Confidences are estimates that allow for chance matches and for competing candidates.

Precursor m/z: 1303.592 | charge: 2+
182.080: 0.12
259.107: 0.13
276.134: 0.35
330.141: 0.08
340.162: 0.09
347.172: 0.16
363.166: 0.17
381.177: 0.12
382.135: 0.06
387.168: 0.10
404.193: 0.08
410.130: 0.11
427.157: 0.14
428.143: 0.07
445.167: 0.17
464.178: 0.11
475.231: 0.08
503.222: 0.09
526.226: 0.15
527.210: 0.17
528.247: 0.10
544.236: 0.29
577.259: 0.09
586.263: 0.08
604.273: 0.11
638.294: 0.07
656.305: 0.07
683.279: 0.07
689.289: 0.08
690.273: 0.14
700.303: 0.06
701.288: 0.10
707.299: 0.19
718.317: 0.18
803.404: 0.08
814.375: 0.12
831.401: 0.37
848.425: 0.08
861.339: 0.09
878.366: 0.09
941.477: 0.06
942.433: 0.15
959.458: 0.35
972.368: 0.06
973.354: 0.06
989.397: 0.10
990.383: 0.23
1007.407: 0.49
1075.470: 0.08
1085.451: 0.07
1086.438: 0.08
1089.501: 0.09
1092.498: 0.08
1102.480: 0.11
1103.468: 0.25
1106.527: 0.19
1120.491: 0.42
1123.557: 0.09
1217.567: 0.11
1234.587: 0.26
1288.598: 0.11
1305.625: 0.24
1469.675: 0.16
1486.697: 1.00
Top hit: SGNADVYGNEIPGGQYTNLQFQAY [firm]
Modifications: none | Elemental formula: C115H164N30O40 | Bond coverage: 12 of 23 | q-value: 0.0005 | Cleavage: one end was not made by the enzyme
Matched peaks: [(1486.697, "y13"), (1007.407, "b10"), (1120.491, "b11"), (276.134, "QF internal"), (544.236, "b6"), (1103.468, "b11-NH3"), (990.383, "b10-NH3"), (707.299, "b7"), (363.166, "y3-H2O"), (527.210, "b6-NH3"), (445.167, "b5"), (347.172, "FQA internal"), (1469.675, "y13-NH3"), (526.226, "b6-H2O"), (427.157, "b5-H2O"), (690.273, "b7-NH3"), (259.107, "b3"), (182.080, "y1"), (381.177, "y3"), (1102.480, "b11-H2O"), (464.178, "YGNE internal"), (604.273, "PGGQYT internal"), (528.247, "y4"), (989.397, "b10-H2O"), (340.162, "PGGQ internal"), (503.222, "PGGQY internal"), (878.366, "b9"), (861.339, "b9-NH3"), (404.193, "QFQ internal"), (330.141, "b4"), (689.289, "b7-H2O"), (475.231, "QFQA internal"), (1092.498, "a11"), (656.305, "y5"), (428.143, "b5-NH3")]

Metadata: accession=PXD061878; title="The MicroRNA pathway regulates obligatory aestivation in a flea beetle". The sample was obtained from Psylliodes chrysocephalus. Sample details: material: whole body, adult females (pool of 4). The proteins underwent trypsin digestion. The spectra come from Q Exactive, and fragmentation was by HCD.